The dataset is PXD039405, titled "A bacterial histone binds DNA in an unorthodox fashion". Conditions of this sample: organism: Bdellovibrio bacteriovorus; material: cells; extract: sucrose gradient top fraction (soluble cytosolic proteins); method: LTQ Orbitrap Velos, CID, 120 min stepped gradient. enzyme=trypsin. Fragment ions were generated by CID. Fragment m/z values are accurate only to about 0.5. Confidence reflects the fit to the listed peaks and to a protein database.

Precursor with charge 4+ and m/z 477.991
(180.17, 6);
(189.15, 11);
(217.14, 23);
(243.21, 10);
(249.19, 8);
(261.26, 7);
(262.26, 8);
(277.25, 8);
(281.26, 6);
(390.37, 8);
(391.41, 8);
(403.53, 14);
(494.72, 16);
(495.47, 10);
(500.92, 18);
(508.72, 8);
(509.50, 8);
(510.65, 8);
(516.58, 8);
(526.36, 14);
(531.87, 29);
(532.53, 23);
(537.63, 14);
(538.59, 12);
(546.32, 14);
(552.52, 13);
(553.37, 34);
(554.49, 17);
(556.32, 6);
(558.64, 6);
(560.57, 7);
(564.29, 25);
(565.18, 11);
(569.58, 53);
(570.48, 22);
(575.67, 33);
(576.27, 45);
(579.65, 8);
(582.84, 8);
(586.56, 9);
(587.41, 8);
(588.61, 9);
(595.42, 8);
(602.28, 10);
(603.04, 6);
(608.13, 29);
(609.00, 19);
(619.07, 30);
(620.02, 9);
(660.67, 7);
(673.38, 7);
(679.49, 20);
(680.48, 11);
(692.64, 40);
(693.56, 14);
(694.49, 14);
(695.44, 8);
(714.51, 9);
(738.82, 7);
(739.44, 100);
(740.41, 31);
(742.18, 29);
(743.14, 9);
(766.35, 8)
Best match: SPNQVFVHGHLM(+15.99)VNGEK - 0.99
Calculated mass: 1907.9312 Da
Matched intensity: 25%
Measured neutral mass: 1907.935 Da
Order not shown by the fragments: S1-P2, N3-Q4, G9-H10, L11-M12, V13-K17
Peak assignments:
y10(2+) 569.58
y12(2+) 692.64
y15(3+) 575.67
y11(2+) 619.07
y13(2+) 742.18
y9(2+) 500.92
y5 546.32
b5 or b14(3+) 526.36
b10(2+) 552.52
b6 673.38
b3-H2O 281.26